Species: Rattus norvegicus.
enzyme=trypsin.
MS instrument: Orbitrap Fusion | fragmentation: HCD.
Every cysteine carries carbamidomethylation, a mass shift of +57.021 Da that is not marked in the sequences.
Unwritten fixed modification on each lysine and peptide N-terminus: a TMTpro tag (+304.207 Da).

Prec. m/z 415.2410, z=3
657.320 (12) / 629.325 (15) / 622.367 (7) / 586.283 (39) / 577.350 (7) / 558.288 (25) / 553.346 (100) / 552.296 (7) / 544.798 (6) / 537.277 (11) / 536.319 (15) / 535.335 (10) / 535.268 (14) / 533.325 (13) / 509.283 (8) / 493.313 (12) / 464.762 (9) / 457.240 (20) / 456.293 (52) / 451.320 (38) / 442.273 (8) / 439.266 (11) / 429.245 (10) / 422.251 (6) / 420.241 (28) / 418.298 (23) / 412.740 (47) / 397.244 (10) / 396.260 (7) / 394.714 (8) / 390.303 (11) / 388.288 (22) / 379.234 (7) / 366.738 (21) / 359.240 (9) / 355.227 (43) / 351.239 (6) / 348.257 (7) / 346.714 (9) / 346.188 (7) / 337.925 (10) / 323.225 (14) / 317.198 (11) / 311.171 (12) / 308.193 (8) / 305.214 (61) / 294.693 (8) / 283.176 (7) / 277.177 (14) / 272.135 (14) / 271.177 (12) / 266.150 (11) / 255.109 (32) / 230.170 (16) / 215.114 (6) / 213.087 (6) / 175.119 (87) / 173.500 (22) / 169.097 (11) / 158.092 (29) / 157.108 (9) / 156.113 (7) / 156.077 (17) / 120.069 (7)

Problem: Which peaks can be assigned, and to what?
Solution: y_1-H2O at 157.11, y_1-NH3 at 158.09, internal-PA at 169.10, y_1 at 175.12, internal-PPA at 266.15, y_2-NH3 at 271.18, internal-DR at 272.14, y_5++ at 277.18, intact tag at 305.21, b_3++ at 346.19, y_6-NH3++ at 346.71, y_6++ at 355.23, y_3 at 359.24, internal-PPAL at 379.23, b_4++ at 394.71, y_7++ at 412.74, b_1 at 420.24, internal-RPPA at 422.25, y_4-NH3 at 439.27, y_4 at 456.29, b_2 at 535.27, y_5-NH3 at 536.32, y_5 at 553.35

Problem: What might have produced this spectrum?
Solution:
* DDRPPALR 0.99